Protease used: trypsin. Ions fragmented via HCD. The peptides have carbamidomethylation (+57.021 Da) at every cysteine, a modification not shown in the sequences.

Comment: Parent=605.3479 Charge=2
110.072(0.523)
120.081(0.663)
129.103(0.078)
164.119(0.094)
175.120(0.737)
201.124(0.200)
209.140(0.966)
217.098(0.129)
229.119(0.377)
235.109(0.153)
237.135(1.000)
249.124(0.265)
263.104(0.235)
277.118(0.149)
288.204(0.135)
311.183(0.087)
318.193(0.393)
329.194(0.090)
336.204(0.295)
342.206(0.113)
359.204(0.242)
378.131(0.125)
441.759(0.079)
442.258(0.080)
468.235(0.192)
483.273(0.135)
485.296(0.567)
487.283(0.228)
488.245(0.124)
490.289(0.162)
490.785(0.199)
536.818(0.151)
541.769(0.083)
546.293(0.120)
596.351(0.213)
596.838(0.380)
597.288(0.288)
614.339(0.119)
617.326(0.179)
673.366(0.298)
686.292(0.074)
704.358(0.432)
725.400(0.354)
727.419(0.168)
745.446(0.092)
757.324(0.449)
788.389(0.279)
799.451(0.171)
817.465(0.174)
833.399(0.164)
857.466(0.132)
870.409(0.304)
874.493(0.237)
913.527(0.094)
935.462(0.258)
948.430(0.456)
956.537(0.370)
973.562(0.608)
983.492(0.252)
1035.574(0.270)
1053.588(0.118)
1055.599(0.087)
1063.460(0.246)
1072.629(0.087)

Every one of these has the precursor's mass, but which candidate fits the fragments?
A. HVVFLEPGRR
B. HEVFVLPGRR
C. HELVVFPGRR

A. The b and y ions that match come to 15 for A, 6 for B and 6 for C.

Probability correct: 0.99
Assignments: y1 at 175.12; y4 at 485.30; y5 at 614.34; y6 at 727.42; y7 at 874.49; y8 at 973.56; y8++ at 487.28; y9 at 1072.63; y9++ at 536.82; b2 at 237.14; b3 at 336.20; b4 at 483.27; b5 at 596.35; b6 at 725.40; b9 at 1035.57; y7-NH3 at 857.47; y8-NH3 at 956.54; y9-NH3 at 1055.60; b3-H2O at 318.19; a2 at 209.14; parent-NH3++ at 596.84; internal-PGR at 311.18; H immonium at 110.07; F immonium at 120.08